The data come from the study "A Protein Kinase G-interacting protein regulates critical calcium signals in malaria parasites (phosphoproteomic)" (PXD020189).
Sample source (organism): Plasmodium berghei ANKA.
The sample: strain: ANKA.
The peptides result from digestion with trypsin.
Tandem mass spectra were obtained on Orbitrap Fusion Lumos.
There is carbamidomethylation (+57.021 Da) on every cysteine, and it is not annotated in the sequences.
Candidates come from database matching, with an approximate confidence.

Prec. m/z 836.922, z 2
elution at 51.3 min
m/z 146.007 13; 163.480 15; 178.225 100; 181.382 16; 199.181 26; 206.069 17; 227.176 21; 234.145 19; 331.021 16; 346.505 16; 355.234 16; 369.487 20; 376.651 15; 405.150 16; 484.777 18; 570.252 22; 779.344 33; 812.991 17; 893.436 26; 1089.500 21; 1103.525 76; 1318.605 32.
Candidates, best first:
1. LLQTNPNLSLDDDSK (0.90)
Modifications: none
Elemental formula: C70H117N19O28
Protein match: MCL1 domain-containing protein, putative (PBANKA_1403500, A0A509AYX2)
Residues: 1029-1043
Organism: Plasmodium berghei
Precursor neutral mass: 1671.829 Da
Residues the ladder does not order: T4-N5, P6-L8, S9-D13, S14-K15
Ion assignments: y10 1103.53, y7 779.34, y12 1318.61, a2 199.18, b2 227.18, y2 234.15, b3 355.23